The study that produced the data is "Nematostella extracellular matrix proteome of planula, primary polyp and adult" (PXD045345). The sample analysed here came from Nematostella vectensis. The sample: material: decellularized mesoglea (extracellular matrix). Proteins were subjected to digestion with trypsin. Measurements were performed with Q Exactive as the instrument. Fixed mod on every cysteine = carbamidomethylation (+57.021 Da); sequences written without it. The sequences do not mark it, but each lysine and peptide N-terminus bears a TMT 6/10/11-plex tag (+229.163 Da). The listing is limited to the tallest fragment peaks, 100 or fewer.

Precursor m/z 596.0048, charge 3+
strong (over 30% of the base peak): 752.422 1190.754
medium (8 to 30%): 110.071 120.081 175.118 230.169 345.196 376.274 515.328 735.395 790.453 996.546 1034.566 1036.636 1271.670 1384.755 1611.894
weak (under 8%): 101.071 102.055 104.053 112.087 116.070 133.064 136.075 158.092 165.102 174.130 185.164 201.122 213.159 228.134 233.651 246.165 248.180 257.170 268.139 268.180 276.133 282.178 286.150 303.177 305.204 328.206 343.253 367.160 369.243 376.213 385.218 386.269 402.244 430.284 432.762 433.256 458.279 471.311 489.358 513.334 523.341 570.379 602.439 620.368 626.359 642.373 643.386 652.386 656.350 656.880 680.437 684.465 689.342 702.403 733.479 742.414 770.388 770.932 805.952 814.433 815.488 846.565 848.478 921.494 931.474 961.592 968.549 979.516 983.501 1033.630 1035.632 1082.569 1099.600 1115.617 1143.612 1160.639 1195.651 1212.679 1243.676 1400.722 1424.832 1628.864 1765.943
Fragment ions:
175.12  y1 +R
303.18  y2 +Q
402.24  y3 +V
515.33  y4 +L
643.39  y5 +Q
790.45  y6 +F
921.49  y7 +M
1400.72  y12
386.27  b1 +R
752.42  b5
433.26  b6^2 +I
996.55  b7 +M
1143.61  b8 +F
1271.67  b9 +Q
1384.76  b10 +L
742.41  b11^2 +V
1611.89  b12 +Q
158.09  y1-17
286.15  y2-17
385.22  y3-17
626.36  y5-17
233.65  b2-17^2
282.18  b3-17^2
620.37  b4-17
735.40  b5-17
848.48  b6-17
979.52  b7-17
968.55  a7
1115.62  a8
1243.68  a9
185.16  int. LV-28
213.16  int. LV
228.13  int. VQ
276.13  int. FQ
367.16  int. PPGD
101.07  immonium Q
104.05  immonium M
112.09  immonium R-17
120.08  immonium F
230.17  intact tag
Possible identities: {"RPPGDIMFQLVQR": 0.99}
Modifications: only the fixed ones
Elemental formula: C77[13C]4H133N22[15N]O20S
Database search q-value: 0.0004
From protein: Ubiquitin carboxyl-terminal hydrolase 39 (NEMVEDRAFT_v1g93567, A7RU34)
Location: 175-187
Measured neutral mass: 1784.993 Da
Residues whose order the peaks leave open: P2-D5